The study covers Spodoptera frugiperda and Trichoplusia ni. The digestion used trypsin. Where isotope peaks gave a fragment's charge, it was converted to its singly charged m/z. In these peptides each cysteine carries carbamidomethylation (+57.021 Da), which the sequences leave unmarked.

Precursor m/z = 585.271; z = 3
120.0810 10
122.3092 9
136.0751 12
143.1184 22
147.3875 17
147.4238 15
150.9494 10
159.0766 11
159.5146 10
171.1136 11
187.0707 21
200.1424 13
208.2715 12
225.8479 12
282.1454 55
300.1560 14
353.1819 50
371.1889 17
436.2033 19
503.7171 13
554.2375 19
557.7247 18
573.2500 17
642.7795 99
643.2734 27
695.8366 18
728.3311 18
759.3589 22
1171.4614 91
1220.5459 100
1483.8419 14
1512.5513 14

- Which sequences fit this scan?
    EGIAVLGSGM[Oxidation]SYHNM[Oxidation]R, 99%

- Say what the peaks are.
  436.2033: y3 +NM[Oxidation]R
573.2500: y4 +H
557.7247: y9++
1171.4614: y10 +G
642.7795: y11++ +L
187.0707: b2 +EG
300.1560: b3 +I
371.1889: b4 +A
759.3589: y6-CH4SO
1220.5459: y11-CH4SO
282.1454: b3-H2O
353.1819: b4-H2O
159.0766: a2
143.1184: int GI-CO
171.1136: int GI
136.0751: imm Y

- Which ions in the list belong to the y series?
  y3, y4, y9, y10 and y11.

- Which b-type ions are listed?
  b2, b3 and b4.